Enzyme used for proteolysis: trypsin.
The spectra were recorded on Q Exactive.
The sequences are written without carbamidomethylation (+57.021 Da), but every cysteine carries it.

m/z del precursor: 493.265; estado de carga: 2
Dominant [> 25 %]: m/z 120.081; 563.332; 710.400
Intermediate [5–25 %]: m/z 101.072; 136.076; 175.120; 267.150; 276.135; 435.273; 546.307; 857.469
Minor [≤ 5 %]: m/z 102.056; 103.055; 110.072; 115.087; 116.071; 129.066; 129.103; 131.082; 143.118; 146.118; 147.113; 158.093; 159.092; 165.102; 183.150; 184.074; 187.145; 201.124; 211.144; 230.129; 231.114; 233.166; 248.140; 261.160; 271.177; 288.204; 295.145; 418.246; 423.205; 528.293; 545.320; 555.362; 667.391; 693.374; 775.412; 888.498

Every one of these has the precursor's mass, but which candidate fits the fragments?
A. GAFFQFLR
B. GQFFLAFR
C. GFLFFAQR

A
Matched b and y ions per candidate: 9 for A, 1 for B and 1 for C.

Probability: 0.99
Ion assignments: 101.072 = a2, 120.081 = immonium F, 129.066 = b2, 158.093 = y1-NH3, 175.120 = y1, 233.166 = internal FL-CO, 248.140 = a3, 261.160 = internal FL, 267.150 = internal FF-CO, 271.177 = y2-NH3, 276.135 = b3, 288.204 = y2, 295.145 = internal FF, 418.246 = y3-NH3, 423.205 = b4, 435.273 = y3, 545.320 = y4-H2O, 546.307 = y4-NH3, 563.332 = y4, 693.374 = y5-NH3, 710.400 = y5, 857.469 = y6